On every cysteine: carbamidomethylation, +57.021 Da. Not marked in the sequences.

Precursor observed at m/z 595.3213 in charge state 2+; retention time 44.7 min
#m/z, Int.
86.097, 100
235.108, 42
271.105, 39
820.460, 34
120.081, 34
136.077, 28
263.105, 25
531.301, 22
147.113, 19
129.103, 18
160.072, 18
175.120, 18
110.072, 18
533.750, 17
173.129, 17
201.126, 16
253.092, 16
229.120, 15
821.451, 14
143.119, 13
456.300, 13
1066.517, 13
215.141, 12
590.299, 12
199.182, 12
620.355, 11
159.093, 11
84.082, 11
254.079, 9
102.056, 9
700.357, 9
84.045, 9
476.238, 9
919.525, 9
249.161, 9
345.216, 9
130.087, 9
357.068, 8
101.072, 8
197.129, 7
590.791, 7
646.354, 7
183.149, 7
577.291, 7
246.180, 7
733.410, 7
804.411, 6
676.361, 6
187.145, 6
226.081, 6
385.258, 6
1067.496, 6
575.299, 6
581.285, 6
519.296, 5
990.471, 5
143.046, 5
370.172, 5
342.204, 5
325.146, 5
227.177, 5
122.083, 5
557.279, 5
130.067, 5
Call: [Formyl]-NQVSLTCLVK [85%]
Modified residues: formylation on the N-terminus; Theoretical neutral mass: 1188.6173 Da; Matched intensity: 36%; Bond coverage: 7 of 9; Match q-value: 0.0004; Neutral mass: 1188.628 Da; Residues whose order the peaks leave open: S4-L5, C7-L8
Annotated peaks: 147.113 = y1; 246.180 = y2; 519.296 = y4; 620.355 = y5; 820.460 = y7; 919.525 = y8; 143.046 = b1; 271.105 = b2; 370.172 = b3; 129.103 = y1-H2O; 130.087 = y1-NH3; 253.092 = b2-H2O; 254.079 = b2-NH3; 84.045 = immonium Q-NH3; 84.082 = immonium K-NH3; 86.097 = immonium L/I; 101.072 = immonium Q

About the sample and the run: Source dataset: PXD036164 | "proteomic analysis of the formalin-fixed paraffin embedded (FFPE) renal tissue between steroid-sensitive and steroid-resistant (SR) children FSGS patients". The sample was sourced from Homo sapiens. Conditions of this sample: material: kidney biopsy, formalin-fixed paraffin-embedded; clinical group: focal segmental glomerulosclerosis (children). Digestion of the proteins employed trypsin. Fragmentation was carried out by HCD, with Q Exactive HF as the instrument.